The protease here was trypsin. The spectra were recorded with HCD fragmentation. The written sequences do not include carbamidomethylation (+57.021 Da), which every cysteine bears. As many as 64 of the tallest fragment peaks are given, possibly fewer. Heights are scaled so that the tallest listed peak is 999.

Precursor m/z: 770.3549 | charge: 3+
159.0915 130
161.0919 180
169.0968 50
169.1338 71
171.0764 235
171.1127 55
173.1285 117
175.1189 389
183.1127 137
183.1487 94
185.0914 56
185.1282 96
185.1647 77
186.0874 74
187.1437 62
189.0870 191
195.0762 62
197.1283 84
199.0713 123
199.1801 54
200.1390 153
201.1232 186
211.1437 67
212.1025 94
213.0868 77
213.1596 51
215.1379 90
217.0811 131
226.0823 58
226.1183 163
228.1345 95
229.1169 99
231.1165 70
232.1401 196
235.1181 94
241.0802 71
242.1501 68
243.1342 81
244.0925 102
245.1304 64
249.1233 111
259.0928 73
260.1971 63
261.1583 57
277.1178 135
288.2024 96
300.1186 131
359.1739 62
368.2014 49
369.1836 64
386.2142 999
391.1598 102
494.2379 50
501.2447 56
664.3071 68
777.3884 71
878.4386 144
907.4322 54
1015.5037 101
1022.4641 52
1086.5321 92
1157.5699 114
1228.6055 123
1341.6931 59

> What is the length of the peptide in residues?
Length: 20 residues.

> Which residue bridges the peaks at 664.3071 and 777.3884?
Peak-to-peak difference 113.0813; matches leucine or isoleucine (L/I), residue mass 113.0841.

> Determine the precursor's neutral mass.
2308.043 Da, the result of (m/z minus 1.00728) times 3.

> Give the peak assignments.
175.1189 = y1 +R, 386.2142 = y3 +PN, 501.2447 = y4 +D, 664.3071 = y5 +Y, 777.3884 = y6 +L, 878.4386 = y7 +T, 1015.5037 = y8 +H, 1086.5321 = y9 +A, 1157.5699 = y10 +A, 1228.6055 = y11 +A, 1341.6931 = y12 +L, 189.0870 = b2 +TS, 368.2014 = y3-H2O, 171.0764 = b2-H2O, 300.1186 = b3-H2O, 161.0919 = a2, 185.0914 = int. DP-CO, 185.1282 = int. LA, 187.1437 = int. TL-CO, 197.1283 = int. TL-H2O, 199.0713 = int. SE-H2O, 212.1025 = int. PN, 213.0868 = int. DP, 215.1379 = int. TL, 217.0811 = int. SE, 226.0823 = int. EN-H2O, 241.0802 = int. EE-H2O, 244.0925 = int. EN, 245.1304 = int. ML, 249.1233 = int. EF-CO, 259.0928 = int. EE, 277.1178 = int. EF, 359.1739 = int. NML, 391.1598 = int. FEN

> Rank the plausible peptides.
TSEEFENMLAAAHTLYDPNR (0.99)

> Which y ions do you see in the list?
y1, y3, y4, y5, y6, y7, y8, y9, y10, y11 and y12.

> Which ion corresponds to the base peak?
m/z 386.2142 is due to y3, that is, the last 3 residues (PNR), charge 1+.

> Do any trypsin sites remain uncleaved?
No missed sites.

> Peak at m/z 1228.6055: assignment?
The ion y11 accounts for m/z 1228.6055: the last 11 residues (AAAHTLYDPNR), charge 1+.